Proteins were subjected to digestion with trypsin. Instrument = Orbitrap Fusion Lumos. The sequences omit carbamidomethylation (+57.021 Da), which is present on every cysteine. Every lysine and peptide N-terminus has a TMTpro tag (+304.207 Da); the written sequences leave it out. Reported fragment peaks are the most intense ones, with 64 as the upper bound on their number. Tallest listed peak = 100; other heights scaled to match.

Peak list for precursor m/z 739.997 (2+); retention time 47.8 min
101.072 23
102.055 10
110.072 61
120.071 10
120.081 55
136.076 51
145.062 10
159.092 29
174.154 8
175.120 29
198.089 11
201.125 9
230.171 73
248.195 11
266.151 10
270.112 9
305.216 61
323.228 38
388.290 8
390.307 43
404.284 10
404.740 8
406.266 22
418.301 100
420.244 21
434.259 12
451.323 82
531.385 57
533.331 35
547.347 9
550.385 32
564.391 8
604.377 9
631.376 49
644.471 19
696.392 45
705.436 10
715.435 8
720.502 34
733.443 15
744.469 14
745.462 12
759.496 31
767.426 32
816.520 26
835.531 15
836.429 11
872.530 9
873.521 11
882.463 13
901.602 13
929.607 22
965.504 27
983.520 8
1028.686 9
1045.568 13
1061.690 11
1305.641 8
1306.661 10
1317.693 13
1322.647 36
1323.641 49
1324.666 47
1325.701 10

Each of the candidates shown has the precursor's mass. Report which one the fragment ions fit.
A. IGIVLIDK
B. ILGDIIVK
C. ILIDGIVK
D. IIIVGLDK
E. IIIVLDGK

ILIDGIVK, option C.

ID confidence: 99%
Assigned peaks:
ion	m/z
y1	451.323
y2	550.385
y4	720.502
y5	835.531
y7	1061.690
b1	418.301
b2	531.385
b3	644.471
b4	759.496
b5	816.520
b6	929.607
b7	1028.686
a1	390.307
cleaved tag	305.216